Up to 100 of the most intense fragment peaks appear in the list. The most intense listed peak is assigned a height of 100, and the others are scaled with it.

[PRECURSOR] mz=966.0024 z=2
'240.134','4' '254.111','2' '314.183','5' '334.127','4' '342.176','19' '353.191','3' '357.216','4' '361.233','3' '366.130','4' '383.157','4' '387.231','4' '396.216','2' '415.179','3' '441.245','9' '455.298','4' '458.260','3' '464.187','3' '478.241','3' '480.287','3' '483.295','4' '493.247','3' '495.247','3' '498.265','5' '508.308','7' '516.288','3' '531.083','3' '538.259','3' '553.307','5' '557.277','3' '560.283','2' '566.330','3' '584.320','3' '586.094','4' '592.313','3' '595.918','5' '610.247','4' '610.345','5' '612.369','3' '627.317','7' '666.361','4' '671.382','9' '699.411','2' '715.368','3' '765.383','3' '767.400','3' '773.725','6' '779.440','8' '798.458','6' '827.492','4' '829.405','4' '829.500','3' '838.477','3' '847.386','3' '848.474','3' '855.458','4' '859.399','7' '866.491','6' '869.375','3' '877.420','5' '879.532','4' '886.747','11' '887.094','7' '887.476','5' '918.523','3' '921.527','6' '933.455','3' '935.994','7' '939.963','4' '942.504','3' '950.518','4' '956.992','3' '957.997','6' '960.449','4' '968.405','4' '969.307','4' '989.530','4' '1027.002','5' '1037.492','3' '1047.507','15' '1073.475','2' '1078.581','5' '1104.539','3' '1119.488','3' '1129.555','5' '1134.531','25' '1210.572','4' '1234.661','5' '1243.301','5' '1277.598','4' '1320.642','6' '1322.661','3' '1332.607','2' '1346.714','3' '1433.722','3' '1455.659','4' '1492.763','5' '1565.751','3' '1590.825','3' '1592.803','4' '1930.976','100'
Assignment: VNQVGLSVSGGFDYFITK
Confidence in the match: secure
Molecular formula: C89H135N21O27 | Calculated mass: 1929.9836 Da | Cleavages seen: 9 of 17 | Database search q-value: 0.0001 | From protein: Outer membrane protein beta-barrel domain-containing protein (SAMN05444388_104137, A0A1M5MDL2) | Position in protein: 129-146 | Taxon: Flavobacterium johnsoniae | Precursor neutral mass: 1929.990 Da
Peak assignments: precursor = 1930.976, y10 = 1134.531, b3 = 342.176, y9 = 1047.507, y5 = 671.382, b4 = 441.245, b8-H2O = 779.440, y4 = 508.308, y12 = 1320.642, a3 = 314.183, b5 = 498.265, y13 = 1433.722, precursor-H2O++ = 956.992, y7 = 933.455

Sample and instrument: This sample is of Flavobacterium johnsoniae origin. The digest was prepared with trypsin. Measured on timsTOF Pro.